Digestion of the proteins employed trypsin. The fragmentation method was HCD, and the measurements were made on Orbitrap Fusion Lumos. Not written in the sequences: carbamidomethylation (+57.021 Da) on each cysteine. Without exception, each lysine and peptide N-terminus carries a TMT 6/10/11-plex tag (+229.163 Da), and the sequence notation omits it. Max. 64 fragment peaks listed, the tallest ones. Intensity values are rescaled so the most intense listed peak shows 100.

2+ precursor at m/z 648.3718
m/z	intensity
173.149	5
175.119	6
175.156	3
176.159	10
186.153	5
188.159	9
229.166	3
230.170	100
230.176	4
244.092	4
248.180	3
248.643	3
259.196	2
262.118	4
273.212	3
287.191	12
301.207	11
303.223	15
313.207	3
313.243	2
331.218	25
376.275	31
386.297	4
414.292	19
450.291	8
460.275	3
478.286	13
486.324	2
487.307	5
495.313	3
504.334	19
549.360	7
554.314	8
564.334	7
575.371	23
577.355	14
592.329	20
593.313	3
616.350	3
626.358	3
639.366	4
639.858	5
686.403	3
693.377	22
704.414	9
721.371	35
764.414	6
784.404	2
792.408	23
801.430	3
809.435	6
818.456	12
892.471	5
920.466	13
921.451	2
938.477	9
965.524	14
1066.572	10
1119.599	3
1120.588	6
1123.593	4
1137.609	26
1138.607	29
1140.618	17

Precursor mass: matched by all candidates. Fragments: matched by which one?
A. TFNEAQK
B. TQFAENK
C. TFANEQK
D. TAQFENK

Option: A; peptide: TFNEAQK. The matched b and y ions number 12 for A, 4 for B, 8 for C and 4 for D.

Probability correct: 99%
Peak identities: 230.170 -> cleaved tag | 244.092 -> int. NE | 262.118 -> int. FN | 303.223 -> a1 | 331.218 -> b1 | 376.275 -> y1 | 450.291 -> a2 | 460.275 -> b2-H2O | 478.286 -> b2 | 486.324 -> y2-H2O | 487.307 -> y2-NH3 | 504.334 -> y2 | 564.334 -> a3 | 575.371 -> y3 | 592.329 -> b3 | 639.366 -> precursor-H2O^2 | 639.858 -> precursor-NH3^2 | 686.403 -> y4-H2O | 693.377 -> a4 | 704.414 -> y4 | 721.371 -> b4 | 764.414 -> a5 | 792.408 -> b5 | 801.430 -> y5-NH3 | 818.456 -> y5 | 892.471 -> a6 | 920.466 -> b6 | 965.524 -> y6